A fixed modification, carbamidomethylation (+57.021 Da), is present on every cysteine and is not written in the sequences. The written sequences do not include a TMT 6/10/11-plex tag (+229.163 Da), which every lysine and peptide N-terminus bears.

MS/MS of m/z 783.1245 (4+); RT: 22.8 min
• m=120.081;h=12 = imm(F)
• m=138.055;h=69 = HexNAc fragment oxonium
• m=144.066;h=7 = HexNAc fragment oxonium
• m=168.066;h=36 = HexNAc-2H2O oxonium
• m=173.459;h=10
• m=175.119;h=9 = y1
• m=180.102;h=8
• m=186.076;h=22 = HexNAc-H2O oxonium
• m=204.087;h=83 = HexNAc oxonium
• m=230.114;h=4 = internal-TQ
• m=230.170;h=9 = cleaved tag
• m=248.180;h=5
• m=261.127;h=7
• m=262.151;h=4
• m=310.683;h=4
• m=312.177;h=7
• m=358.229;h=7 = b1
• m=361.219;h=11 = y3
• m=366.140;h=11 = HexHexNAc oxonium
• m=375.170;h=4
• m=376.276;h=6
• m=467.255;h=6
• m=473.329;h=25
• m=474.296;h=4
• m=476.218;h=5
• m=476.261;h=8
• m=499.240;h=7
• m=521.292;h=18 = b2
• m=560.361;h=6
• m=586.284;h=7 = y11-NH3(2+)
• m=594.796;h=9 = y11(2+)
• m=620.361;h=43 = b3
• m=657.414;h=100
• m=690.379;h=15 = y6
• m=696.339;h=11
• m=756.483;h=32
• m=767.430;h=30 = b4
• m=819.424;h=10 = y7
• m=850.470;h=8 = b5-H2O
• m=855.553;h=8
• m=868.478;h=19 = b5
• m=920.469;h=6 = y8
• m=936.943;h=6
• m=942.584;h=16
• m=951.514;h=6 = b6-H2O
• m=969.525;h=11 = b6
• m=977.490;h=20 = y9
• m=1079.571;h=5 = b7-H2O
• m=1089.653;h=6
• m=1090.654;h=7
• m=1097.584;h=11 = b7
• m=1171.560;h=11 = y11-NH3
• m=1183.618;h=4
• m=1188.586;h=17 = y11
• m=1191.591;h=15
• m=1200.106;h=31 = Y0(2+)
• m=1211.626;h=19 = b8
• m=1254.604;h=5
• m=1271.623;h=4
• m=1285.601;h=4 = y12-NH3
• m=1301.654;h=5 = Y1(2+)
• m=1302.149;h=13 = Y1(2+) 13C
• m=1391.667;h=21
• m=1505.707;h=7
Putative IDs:
#1 QYVFTTQNPN[Glycan:HexNAc2Hex2]GTESEISVR 0.90
Formula: C129[13C]4H210N29[15N]O56 | Monoisotopic mass: 3128.4612 Da | Precursor mass error: +2.5 ppm | Share of listed intensity explained: 63% | Protein: Equatorin (EQTN, Q9NQ60) | Residues: 67-85 | Protein's organism: Homo sapiens | Precursor neutral mass: 3128.469 Da | Residues the ladder does not order: P9-N10, S14-I16, S17-V18

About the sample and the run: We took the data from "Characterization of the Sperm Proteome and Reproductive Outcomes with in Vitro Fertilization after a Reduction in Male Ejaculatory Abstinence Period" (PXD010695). Derived from Homo sapiens. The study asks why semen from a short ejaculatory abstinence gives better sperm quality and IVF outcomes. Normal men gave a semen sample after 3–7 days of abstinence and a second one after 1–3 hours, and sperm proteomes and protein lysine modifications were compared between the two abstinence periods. Sample conditions: material: sperm from semen; clinical group: normal. Proteins were digested with trypsin. Mass spectrometer Orbitrap Fusion, fragmentation HCD.